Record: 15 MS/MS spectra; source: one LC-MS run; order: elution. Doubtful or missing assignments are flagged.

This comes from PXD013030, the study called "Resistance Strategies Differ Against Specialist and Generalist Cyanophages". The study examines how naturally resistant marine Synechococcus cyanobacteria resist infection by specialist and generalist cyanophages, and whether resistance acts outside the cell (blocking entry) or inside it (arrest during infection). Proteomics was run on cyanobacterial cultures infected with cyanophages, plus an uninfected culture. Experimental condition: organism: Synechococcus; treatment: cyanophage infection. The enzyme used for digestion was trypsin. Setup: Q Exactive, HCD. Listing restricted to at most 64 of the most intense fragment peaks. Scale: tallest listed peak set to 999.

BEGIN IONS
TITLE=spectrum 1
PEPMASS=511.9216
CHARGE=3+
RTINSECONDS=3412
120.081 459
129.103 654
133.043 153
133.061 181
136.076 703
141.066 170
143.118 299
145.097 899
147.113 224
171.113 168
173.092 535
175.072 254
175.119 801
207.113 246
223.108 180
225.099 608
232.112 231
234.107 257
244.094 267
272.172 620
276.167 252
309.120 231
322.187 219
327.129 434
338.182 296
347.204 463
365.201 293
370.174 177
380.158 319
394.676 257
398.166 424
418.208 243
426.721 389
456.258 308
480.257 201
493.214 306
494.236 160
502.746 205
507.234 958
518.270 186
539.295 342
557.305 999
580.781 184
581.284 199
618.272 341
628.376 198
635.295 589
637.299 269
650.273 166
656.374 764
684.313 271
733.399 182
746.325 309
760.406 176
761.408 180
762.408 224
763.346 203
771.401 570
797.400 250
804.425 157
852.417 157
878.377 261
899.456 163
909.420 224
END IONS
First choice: (+57.02)-RLETVDQQC(+57.02)ATR
Confidence in the match: moderate, 65%
Close rivals: RLE(+57.02)TVDQQC(+57.02)ATR, very low, 5%
The site of the modification is ambiguous.
Marked peaks, taking the likeliest candidate:
557.305 → b4
507.234 → y4
175.119 → y1
656.374 → b5
635.295 → y5
771.401 → b6
347.204 → y3
539.295 → b4-18
618.272 → y5-17
746.325 → y6-17
456.258 → b3
878.377 → y7
276.167 → y2
763.346 → y6
628.376 → a5
899.456 → b7
133.043 → Imm-C(cam)

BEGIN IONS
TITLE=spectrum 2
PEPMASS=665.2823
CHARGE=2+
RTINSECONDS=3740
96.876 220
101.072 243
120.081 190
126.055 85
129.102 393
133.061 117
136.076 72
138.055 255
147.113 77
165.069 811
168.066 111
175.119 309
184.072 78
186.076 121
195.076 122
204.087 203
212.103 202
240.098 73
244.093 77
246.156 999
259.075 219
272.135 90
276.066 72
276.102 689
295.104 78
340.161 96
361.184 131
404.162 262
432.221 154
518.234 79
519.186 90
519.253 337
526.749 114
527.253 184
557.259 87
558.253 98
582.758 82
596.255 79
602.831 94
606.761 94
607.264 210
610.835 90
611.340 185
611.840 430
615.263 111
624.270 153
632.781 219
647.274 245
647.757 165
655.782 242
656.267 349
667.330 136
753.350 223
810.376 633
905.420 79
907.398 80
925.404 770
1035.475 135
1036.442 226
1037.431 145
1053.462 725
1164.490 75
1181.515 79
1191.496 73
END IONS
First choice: M(+15.99)QQDGSFSADAR at M+1
Confidence in the match: very high, 99%
Mods: oxidation on M1; Molecular formula: C52H81N17O22S; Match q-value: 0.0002
Marked peaks:
246.156 → y2
925.404 → y9
1053.462 → y10
276.102 → b2
810.376 → y8
656.267 → parent-17^2
519.253 → y5
175.119 → y1
404.162 → b3
101.072 → Imm-Q
655.782 → parent-18^2
1036.442 → y10-17
753.350 → y7
632.781 → parent-64^2
259.075 → b2-17
212.103 → b2-64
120.081 → Imm-F
432.221 → y4
361.184 → y3
340.161 → b3-64
519.186 → b4
907.398 → y9-18
518.234 → y10-18^2
1181.515 → y11
244.093 → internal QD
1164.490 → y11-17

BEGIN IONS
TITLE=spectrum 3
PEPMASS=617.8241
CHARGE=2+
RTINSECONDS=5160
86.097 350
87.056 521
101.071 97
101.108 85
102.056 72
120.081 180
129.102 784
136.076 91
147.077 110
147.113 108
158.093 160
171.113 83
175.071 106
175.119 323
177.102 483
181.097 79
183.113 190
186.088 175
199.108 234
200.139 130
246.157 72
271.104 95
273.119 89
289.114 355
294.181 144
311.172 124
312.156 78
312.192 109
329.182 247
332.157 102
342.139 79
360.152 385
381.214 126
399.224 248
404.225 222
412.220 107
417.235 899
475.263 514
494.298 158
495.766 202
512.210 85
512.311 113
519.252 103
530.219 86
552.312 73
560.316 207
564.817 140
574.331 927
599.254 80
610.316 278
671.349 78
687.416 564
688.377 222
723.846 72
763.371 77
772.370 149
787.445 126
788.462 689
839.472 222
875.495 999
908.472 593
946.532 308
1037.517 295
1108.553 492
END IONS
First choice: SSNASTIVASAAR
Confidence in the match: very high, 99%
Mods: none; Molecular formula: C49H87N17O20; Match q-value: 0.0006
Marked peaks:
875.495 → y9
574.331 → y6
788.462 → y8
687.416 → y7
87.056 → Imm-N
475.263 → y5
360.152 → b4
289.114 → b3
86.097 → Imm-L/I
175.119 → y1
946.532 → y10
329.182 → internal VASA
404.225 → y4
186.088 → internal NA
158.093 → y1-17
147.077 → a2
175.071 → b2
332.157 → a4
271.104 → b3-18
273.119 → internal SNA
530.219 → b6-18
171.113 → internal VA
342.139 → b4-18
246.157 → y2

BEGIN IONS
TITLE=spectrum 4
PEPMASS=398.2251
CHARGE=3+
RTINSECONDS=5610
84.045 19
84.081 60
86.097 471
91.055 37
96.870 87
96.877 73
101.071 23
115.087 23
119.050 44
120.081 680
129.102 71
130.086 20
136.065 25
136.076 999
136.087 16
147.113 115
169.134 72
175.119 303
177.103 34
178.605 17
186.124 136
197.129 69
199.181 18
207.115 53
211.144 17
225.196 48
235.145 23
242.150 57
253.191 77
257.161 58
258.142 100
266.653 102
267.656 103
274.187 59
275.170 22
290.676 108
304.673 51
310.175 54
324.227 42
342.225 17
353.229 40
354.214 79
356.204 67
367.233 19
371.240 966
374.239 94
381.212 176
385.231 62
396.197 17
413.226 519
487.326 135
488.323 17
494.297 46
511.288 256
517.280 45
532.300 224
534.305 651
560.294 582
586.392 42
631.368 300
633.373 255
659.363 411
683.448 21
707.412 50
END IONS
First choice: RAQGFVYPVR
Confidence in the match: very high, 99%
Mods: none; Molecular formula: C55H85N17O13; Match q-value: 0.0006
Marked peaks:
136.076 → Imm-Y
371.240 → y3
120.081 → Imm-F
534.305 → y4
560.294 → b5
413.226 → b4
659.363 → b6
175.119 → y1
631.368 → a6
633.373 → y5
532.300 → a5
186.124 → y3^2
267.656 → y4^2
354.214 → y3-17
169.134 → internal PV-28
197.129 → internal PV
356.204 → b3
385.231 → a4
274.187 → y2
257.161 → y2-17
207.115 → b4^2
517.280 → y4-17
353.229 → y3-18
101.071 → Imm-Q
84.045 → Imm-Q-17
178.605 → b3^2
396.197 → b4-17

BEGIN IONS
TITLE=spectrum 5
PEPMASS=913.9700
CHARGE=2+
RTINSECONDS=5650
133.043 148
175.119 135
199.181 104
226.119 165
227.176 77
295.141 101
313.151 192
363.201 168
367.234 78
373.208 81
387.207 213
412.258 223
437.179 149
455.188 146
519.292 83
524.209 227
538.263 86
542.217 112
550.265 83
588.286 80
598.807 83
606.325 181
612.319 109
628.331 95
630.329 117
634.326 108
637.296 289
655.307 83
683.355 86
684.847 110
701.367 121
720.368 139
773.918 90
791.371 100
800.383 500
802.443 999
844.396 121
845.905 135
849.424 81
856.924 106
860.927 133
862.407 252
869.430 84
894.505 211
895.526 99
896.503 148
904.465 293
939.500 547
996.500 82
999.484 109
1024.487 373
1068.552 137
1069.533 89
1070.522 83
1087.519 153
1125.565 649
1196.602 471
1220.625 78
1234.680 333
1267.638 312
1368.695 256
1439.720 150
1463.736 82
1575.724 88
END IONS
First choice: LLC(+57.02)ATAAGEHPVSGVSTR at M+1
Confidence in the match: very high, 99%
Mods: carbamidomethylation on C3; Molecular formula: C76H128N24O26S; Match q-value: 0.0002
Marked peaks:
802.443 → y8
1125.565 → y11
939.500 → y9
800.383 → y16^2
1196.602 → y12
1024.487 → b10
1267.638 → y13
904.465 → parent-18^2
1368.695 → y14
387.207 → b3
606.325 → y6
363.201 → y3
1439.720 → y15
133.043 → Imm-C(cam)
720.368 → y15^2
1068.552 → y10
175.119 → y1
701.367 → b7
630.329 → b6
684.847 → y14^2
612.319 → b6-18
634.326 → y13^2
856.924 → y17^2
199.181 → a2
791.371 → y16-18^2
683.355 → b7-18
869.430 → b9-18
598.807 → y12^2
519.292 → y5
1463.736 → b15
996.500 → a10
1220.625 → b12
227.176 → b2

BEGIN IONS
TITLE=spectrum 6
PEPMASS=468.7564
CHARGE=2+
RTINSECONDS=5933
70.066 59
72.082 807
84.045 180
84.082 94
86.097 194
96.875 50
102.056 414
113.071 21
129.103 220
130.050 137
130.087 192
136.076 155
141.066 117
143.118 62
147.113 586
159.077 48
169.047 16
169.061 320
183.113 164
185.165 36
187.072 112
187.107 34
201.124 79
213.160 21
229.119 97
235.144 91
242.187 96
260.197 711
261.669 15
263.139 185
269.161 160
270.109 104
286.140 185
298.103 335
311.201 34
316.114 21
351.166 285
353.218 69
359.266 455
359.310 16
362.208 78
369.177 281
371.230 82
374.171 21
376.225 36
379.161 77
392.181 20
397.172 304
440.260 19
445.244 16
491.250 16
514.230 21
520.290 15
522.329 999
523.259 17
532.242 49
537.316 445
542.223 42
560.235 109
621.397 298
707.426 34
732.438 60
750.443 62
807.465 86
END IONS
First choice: EGEVYVLK
Confidence in the match: very high, 99%
Mods: none; Molecular formula: C43H69N9O14; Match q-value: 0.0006
Marked peaks:
522.329 → y4
72.082 → Imm-V
260.197 → y2
147.113 → y1
359.266 → y3
102.056 → a1
298.103 → b3-18
169.061 → b2-18
397.172 → b4-18
621.397 → y5
129.103 → y1-18
86.097 → Imm-L/I
130.087 → y1-17
263.139 → internal VY
286.140 → internal GEV
84.045 → Imm-E-18
136.076 → Imm-Y
187.072 → b2
560.235 → b5-18
229.119 → internal EV
242.187 → y2-18
84.082 → Imm-K-17
235.144 → internal VY-28
807.465 → y7
201.124 → internal EV-28
362.208 → internal VYV
750.443 → y6
732.438 → y6-18
159.077 → a2
185.165 → internal VL-28
376.225 → internal YVL
311.201 → y5^2
213.160 → internal VL
374.171 → internal EVY-18
316.114 → b3
392.181 → internal EVY
491.250 → internal EVYV
261.669 → y4^2

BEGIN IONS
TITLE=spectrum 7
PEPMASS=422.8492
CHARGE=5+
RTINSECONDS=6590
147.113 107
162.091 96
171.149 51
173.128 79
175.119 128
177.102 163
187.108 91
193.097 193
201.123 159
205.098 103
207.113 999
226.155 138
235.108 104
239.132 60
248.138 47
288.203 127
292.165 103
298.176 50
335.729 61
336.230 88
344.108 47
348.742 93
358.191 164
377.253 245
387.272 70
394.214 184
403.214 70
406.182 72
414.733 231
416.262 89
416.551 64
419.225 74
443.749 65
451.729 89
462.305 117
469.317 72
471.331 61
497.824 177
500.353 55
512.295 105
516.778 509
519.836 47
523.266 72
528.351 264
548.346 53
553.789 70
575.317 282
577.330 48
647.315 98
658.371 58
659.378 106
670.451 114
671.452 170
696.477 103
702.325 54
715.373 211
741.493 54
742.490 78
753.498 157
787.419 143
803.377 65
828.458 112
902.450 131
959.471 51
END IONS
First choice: VTKEESIDLTAGIPKPVK(+57.02)K
Confidence in the match: low, 55%
Close rivals: VTKEESIDLTAGIPK(+57.02)PVKK, very low, 15%
The site of the modification is ambiguous.
Marked peaks, taking the likeliest candidate:
528.351 → y4
377.253 → y6^2
394.214 → b7^2
497.824 → y9^2
201.123 → b2
753.498 → y6
787.419 → b7
902.450 → b8
462.305 → y8^2
147.113 → y1
451.729 → b8^2
173.128 → a2
548.346 → y10^2

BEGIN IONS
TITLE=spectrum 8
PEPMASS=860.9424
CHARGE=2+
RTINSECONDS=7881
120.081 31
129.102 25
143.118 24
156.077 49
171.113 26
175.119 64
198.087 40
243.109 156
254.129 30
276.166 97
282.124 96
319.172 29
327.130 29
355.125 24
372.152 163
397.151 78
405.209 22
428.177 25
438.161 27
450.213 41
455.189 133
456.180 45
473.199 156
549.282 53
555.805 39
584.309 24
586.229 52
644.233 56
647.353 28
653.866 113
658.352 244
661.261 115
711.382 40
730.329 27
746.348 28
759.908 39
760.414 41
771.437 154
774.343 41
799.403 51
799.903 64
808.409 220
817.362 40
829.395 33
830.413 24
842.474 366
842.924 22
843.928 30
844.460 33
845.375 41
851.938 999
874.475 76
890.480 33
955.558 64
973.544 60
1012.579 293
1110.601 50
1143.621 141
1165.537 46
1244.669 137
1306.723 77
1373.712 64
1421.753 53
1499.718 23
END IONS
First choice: W(+15.99)PDPVHVNITGGGVTR
Confidence in the match: moderate, 75%
Marked peaks:
851.938 → parent-18^2
653.866 → y13^2
276.166 → y2
282.124 → b2-18
397.151 → b3-18
1306.723 → y13
874.475 → y9
175.119 → y1
973.544 → y10
1421.753 → y14
1110.601 → y11
760.414 → y15^2 iso1
711.382 → y14^2
555.805 → y11^2
759.908 → y15^2
829.395 → b7-18
647.353 → y7
730.329 → b6-18

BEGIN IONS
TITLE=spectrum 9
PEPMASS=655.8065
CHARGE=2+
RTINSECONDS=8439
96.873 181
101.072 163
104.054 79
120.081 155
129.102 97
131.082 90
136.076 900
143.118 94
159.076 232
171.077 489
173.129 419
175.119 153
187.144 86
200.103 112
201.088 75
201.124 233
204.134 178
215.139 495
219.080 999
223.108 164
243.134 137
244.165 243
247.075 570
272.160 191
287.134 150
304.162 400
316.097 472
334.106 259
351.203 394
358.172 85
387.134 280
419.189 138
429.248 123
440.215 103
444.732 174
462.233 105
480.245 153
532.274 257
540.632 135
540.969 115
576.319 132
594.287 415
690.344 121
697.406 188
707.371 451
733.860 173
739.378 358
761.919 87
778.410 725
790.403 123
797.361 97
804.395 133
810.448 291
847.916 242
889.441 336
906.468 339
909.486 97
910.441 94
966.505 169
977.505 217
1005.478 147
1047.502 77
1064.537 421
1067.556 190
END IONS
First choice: unidentified

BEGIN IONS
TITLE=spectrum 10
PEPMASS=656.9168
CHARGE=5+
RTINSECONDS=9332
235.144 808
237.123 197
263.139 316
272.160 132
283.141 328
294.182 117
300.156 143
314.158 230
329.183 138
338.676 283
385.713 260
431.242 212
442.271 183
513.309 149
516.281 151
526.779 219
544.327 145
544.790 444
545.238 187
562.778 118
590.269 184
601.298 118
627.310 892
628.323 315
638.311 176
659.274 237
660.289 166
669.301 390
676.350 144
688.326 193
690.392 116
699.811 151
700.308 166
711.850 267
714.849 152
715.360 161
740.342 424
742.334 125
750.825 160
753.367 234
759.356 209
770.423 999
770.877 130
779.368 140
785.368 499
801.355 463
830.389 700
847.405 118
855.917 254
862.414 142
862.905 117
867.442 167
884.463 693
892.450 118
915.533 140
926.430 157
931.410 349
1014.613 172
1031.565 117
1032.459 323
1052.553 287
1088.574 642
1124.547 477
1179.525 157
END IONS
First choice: AKEIADSDPGKYFM(+15.99)PGQFDNPANPEIHFK at M+1
Confidence in the match: very high, 98%
Mods: oxidation on M14; Molecular formula: C148H215N37O46S; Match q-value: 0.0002
Marked peaks:
770.423 → y6
830.389 → b8
884.463 → y7
785.368 → b14^2
740.342 → internal PGKYFM(+15.99)
283.141 → internal PGQ
628.323 → b6
1052.553 → y9
711.850 → b13^2
385.713 → y6^2
855.917 → y15^2
526.779 → y9^2
431.242 → y3
545.238 → internal PGQFD
442.271 → b4
638.311 → b12^2
867.442 → y7-17
715.360 → b7
926.430 → b17^2
714.849 → y12^2
513.309 → b5
544.327 → y4
300.156 → internal IAD
862.414 → b16^2
329.183 → b3
847.405 → y15-17^2
294.182 → y2

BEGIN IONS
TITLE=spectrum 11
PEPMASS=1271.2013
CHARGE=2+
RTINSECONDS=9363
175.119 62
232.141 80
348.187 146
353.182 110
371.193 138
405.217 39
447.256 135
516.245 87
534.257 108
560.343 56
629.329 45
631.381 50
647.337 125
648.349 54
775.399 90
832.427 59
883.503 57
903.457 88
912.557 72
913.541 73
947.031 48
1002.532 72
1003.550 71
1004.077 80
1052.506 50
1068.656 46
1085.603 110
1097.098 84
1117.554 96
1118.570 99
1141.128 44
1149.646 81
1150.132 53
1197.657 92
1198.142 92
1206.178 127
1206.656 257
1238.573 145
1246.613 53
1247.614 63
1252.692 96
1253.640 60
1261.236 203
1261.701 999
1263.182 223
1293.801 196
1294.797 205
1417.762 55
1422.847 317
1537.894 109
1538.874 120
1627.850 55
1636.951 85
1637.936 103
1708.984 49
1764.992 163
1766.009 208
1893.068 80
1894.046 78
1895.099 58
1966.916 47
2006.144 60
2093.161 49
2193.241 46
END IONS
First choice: ELQYLQGAVDEPKRPLAAIVGGSK at M+2
Confidence in the match: very high, 99%
Mods: none; Molecular formula: C113H187N31O35; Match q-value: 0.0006
Marked peaks:
1261.701 → parent-17^2
1422.847 → y14
1766.009 → y18 iso1
1294.797 → y13 iso1
1293.801 → y13
1764.992 → y18
348.187 → y4
371.193 → b3
447.256 → y5
647.337 → b5
353.182 → b3-18
1537.894 → y15
534.257 → b4
1117.554 → b10
775.399 → b6
903.457 → b8
516.245 → b4-18
1636.951 → y16
1893.068 → y19
912.557 → y10
1002.532 → b9
1247.614 → b11 iso1
2006.144 → y20
832.427 → b7
560.343 → y6
1627.850 → b14
1246.613 → b11
631.381 → y7
2093.161 → b19
947.031 → y19^2
1068.656 → y11
629.329 → b5-18
405.217 → internal LQY

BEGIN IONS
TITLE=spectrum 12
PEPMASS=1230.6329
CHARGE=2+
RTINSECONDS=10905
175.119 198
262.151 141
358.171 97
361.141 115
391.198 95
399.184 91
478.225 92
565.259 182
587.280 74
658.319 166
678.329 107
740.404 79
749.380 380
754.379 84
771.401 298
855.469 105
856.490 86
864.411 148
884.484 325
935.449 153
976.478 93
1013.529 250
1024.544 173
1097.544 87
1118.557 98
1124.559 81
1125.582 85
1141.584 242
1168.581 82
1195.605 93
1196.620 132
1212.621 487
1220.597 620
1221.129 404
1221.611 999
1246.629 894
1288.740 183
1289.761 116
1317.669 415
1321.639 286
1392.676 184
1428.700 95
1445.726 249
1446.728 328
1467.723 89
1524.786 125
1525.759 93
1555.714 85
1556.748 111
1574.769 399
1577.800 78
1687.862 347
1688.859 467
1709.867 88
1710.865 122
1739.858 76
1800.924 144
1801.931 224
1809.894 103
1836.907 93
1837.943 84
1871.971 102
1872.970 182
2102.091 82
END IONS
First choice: NKDTQALLEQAPTLADALSSESR at M+2
Confidence in the match: very high, 99%
Mods: none; Molecular formula: C102H172N30O40; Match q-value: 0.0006
Marked peaks:
1246.629 → y12
1212.621 → b11
1688.859 → y16 iso1
1317.669 → y13
1221.129 → parent-17^2
1574.769 → y15
749.380 → y7
1687.862 → y16
1446.728 → y14 iso1
884.484 → b8
771.401 → b7
1013.529 → b9
1445.726 → y14
1141.584 → b10
1801.931 → y17 iso1
175.119 → y1
1872.970 → y18 iso1
565.259 → y5
658.319 → b6
935.449 → y9
864.411 → y8
1800.924 → y17
262.151 → y2
1710.865 → b16 iso1
1556.748 → y15-18
1871.971 → y18
358.171 → b3
1428.700 → y14-17
391.198 → y3
1195.605 → b11-17
478.225 → y4
1709.867 → b16
856.490 → a8
754.379 → b7-17
1124.559 → b10-17
1577.800 → b15-17
587.280 → b5

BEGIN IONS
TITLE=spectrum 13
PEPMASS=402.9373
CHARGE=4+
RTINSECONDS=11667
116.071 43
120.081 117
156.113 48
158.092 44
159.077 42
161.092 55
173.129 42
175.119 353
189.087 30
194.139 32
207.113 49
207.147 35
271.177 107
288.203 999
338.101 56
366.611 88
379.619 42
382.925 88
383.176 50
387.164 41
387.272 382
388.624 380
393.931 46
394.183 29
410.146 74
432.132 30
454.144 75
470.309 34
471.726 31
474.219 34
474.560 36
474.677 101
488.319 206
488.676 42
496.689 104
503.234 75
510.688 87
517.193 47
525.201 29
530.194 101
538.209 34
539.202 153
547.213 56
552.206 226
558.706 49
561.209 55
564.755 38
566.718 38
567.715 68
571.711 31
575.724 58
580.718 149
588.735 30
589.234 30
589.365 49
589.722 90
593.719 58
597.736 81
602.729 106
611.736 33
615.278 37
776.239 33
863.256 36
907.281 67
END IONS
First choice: TSFTGEDMLTTVLR plus a calcium ion in place of two protons (+37.947 Da), site not determined
Confidence in the match: high, 90%
Marked peaks:
288.203 → y2
387.272 → y3
175.119 → y1
488.319 → y4
120.081 → Imm-F
271.177 → y2-17
907.281 → b8
161.092 → a2
589.365 → y5
158.092 → y1-17
159.077 → internal TG
470.309 → y4-18
776.239 → b7
194.139 → y3^2
189.087 → b2

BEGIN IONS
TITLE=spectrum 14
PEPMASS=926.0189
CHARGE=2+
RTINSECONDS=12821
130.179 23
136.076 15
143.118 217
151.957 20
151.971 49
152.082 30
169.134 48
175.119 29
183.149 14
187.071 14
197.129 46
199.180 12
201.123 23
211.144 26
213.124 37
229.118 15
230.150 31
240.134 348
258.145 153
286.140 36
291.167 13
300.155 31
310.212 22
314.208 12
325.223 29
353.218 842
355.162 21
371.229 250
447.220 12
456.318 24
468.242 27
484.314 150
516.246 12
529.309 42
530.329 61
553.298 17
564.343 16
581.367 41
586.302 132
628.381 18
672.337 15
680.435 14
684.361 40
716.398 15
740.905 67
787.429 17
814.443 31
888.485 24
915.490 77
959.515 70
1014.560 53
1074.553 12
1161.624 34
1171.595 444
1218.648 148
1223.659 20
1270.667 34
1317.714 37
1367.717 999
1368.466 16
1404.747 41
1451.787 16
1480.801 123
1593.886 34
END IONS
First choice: (+57.02)-LSILPVPDATAADLLER
Confidence in the match: moderate, 70%
Marked peaks:
1367.717 → y13
353.218 → b3-18
1171.595 → y11
240.134 → b2-18
371.229 → b3
143.118 → a1
258.145 → b2
484.314 → b4
586.302 → y11^2
1480.801 → y14
959.515 → y9
740.905 → y14^2
530.329 → y4
169.134 → internal PV-28
197.129 → internal PV
581.367 → b5
684.361 → y13^2
1593.886 → y15
1270.667 → y12
230.150 → a2
300.155 → internal ADL
175.119 → y1
211.144 → internal LP
456.318 → a4
888.485 → y8
201.123 → internal SI
310.212 → internal LPV
787.429 → y7
716.398 → y6
229.118 → internal DL
187.071 → internal DA
183.149 → internal LP-28
680.435 → b6
314.208 → internal SIL

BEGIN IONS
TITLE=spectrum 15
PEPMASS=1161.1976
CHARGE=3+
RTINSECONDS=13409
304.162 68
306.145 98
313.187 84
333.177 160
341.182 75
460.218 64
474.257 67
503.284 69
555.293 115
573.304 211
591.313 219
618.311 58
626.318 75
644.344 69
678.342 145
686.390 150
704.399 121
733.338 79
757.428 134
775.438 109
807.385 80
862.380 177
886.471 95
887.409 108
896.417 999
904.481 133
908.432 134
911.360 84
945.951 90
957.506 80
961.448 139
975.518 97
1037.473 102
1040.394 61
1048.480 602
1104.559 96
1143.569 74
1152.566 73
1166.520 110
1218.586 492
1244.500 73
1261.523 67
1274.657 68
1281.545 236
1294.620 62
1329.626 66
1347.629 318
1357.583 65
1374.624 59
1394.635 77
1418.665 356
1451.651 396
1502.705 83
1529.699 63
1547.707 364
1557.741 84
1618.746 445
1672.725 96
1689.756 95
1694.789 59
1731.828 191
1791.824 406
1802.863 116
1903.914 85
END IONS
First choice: GNDNWNNLEGFITDVPSGVGLDEETESSTVER at M+1
Confidence in the match: high, 90%
Mods: none; Molecular formula: C146H222N40O59; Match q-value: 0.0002
Marked peaks:
896.417 → y17^2
1791.824 → y17
1451.651 → y13
1281.545 → y11
591.313 → y5
573.304 → y5-18
678.342 → y6
908.432 → y8
1166.520 → y10
887.409 → y17-18^2
1037.473 → y9
1672.725 → b15-17
1689.756 → b15
945.951 → y18^2
911.360 → b8-17
807.385 → y7
1394.635 → y12
341.182 → internal VPSG
1244.500 → b11-17
304.162 → y2
1261.523 → b11
1357.583 → b12-17